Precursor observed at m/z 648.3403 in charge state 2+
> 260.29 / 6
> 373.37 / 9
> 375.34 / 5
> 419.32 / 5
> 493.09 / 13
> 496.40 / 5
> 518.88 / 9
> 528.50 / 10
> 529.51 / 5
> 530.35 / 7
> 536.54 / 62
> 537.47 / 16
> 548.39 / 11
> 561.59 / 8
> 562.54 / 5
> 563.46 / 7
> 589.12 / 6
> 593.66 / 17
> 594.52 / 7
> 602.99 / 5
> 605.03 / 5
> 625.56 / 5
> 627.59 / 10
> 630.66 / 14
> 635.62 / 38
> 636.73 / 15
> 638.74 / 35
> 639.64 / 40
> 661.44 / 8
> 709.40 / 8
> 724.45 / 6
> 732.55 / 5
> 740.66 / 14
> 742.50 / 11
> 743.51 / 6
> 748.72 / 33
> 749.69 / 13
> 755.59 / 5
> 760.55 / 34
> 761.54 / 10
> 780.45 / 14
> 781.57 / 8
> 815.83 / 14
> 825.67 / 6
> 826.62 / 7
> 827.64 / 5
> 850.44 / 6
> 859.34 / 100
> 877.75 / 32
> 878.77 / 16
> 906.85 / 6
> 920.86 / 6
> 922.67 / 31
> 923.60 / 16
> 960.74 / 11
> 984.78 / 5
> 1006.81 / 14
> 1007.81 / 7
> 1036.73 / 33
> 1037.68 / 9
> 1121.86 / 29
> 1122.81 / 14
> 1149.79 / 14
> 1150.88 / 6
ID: SSDEELVYILK (99%)
Precursor mass error: +0.3 ppm
Share of listed intensity explained: 56%
Cleavages seen: 10 of 10
Measured neutral mass: 1294.666 Da
Peak annotations: 260.29 = y2; 373.37 = y3; 419.32 = b4; 530.35 = b5-H2O; 536.54 = y4; 537.47 = y4 iso1; 548.39 = b5; 561.59 = y9^2; 605.03 = y10^2; 635.62 = y5; 636.73 = y5 iso1; 639.64 = p-H2O^2; 661.44 = b6; 732.55 = a7; 742.50 = b7-H2O; 748.72 = y6; 749.69 = y6 iso1; 760.55 = b7; 761.54 = b7 iso1; 877.75 = y7; 878.77 = y7 iso1; 923.60 = b8; 1006.81 = y8; 1007.81 = y8 iso1; 1036.73 = b9; 1037.68 = b9 iso1; 1121.86 = y9; 1122.81 = y9 iso1; 1149.79 = b10; 1150.88 = b10 iso1

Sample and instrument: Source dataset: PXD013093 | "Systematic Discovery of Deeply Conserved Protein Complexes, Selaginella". The sample was obtained from Selaginella moellendorffii. The sample: run type: fraction series; material: green tissue; extract: native protein extract, size exclusion chromatography; fraction: SEC fraction 20. Proteins were proteolysed with trypsin. Spectra were acquired on Orbitrap Fusion Lumos. Fragment masses are of low resolution, good to about 0.5 m/z.